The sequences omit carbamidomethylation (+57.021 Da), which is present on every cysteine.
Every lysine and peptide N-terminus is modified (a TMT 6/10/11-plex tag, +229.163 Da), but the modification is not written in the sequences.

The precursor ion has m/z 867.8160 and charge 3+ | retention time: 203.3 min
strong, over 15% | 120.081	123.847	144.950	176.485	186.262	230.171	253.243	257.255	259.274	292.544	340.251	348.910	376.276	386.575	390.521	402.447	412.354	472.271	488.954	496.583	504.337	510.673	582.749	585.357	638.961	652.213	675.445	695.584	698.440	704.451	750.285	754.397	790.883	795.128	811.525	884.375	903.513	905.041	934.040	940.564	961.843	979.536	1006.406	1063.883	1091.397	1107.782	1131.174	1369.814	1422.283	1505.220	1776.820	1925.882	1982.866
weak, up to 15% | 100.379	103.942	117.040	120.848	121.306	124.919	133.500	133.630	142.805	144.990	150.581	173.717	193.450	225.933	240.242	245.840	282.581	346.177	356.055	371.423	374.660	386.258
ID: NQLIIEIDSLQAMNDGLQK
Confidence: 90%
Mods: only the fixed ones | Calculated monoisotopic mass: 2600.4249 Da | Matched intensity: 28% | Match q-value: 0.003 | Order not shown by the fragments: N1-Q2, I7-M13, N14-L17
Interpreted peaks: 230.171 cleaved tag | 376.276 y1+ | 472.271 b2+ | 504.337 y2+ | 585.357 b3+ | 698.440 b4+ | 811.525 b5+ | 903.513 y6+ | 940.564 b6+

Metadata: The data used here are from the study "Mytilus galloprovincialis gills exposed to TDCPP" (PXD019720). Sample organism: Mytilus galloprovincialis. Experimental condition: run type: fraction series; material: gills; mixed conditions: control, solvent control (acetone) and TDCPP 10 µg/L at 7 and 28 days; extract: high pH reversed-phase peptide fraction; fraction: fraction 5. For digestion, trypsin was used. Instrument for these spectra: LTQ Orbitrap Elite.